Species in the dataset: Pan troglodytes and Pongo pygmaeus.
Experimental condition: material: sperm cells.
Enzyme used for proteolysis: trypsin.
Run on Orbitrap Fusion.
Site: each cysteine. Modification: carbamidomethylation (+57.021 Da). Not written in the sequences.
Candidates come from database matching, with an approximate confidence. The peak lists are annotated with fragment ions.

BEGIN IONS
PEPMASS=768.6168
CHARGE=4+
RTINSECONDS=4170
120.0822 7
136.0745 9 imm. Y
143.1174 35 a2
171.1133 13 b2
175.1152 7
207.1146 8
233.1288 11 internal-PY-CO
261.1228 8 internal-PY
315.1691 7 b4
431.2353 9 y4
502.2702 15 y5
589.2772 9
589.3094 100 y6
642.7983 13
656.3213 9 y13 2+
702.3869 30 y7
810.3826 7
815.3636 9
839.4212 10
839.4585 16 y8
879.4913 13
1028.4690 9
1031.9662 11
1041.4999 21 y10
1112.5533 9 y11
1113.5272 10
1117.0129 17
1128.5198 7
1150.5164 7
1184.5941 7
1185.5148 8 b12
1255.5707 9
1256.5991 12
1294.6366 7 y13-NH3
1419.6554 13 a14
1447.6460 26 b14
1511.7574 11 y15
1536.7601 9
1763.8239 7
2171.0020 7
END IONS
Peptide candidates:
  AVGSPYVVESTGVYLSIQAASDHISAGAQR, carrying a calcium ion in place of two protons (+37.947 Da) at an undetermined site (prob. 0.40)